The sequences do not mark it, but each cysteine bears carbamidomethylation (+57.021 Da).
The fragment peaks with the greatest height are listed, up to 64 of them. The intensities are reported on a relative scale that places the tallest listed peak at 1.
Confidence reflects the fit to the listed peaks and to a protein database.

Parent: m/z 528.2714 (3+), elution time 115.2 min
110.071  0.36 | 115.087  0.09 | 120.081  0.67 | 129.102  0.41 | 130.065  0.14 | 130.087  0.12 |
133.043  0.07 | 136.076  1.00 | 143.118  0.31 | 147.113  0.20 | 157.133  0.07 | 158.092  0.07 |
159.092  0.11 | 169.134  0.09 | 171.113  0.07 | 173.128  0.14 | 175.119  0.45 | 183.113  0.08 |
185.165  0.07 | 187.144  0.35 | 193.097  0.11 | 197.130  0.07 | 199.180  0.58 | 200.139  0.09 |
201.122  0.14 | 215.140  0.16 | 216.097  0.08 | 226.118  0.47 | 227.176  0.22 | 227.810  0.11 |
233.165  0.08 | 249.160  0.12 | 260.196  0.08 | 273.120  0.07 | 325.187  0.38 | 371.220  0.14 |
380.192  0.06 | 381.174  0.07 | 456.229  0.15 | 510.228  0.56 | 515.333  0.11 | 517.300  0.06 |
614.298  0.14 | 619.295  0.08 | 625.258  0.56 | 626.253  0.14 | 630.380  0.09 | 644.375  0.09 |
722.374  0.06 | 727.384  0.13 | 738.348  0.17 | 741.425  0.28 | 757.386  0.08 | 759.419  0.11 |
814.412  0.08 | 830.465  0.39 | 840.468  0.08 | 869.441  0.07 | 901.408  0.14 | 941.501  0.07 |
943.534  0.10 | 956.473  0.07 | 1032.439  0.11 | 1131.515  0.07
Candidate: LLPQVMYLDGYDR, probability 0.99
Mods: none
Elemental formula: C72H111N17O21S
Calculated monoisotopic mass: 1581.7861 Da
Cleavages seen: 8 of 12
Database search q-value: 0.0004
From protein: Acidic leucine-rich nuclear phosphoprotein 32 family member A (Anp32a, O35381)
Species: Mus musculus
Order taken from the database: P3-Q4, G10-D12
Interpreted peaks: 136.076 [Y immonium]; 199.180 [a2]; 625.258 [y5]; 510.228 [y4]; 175.119 [y1]; 325.187 [internal PQV]; 227.176 [b2]; 738.348 [y6]; 456.229 [internal PQVM]; 901.408 [y7]; 1032.439 [y8]; 619.295 [internal PQVMY]; 273.120 [y2-NH3]; 158.092 [y1-NH3]; 1131.515 [y9]

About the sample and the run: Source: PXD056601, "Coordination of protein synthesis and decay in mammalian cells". Sample: Mus musculus. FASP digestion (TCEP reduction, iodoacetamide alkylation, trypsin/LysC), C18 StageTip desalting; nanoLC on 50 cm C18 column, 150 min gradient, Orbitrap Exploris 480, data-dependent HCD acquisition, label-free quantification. enzyme=trypsin. Spectra from Orbitrap Exploris 480, fragmentation method HCD.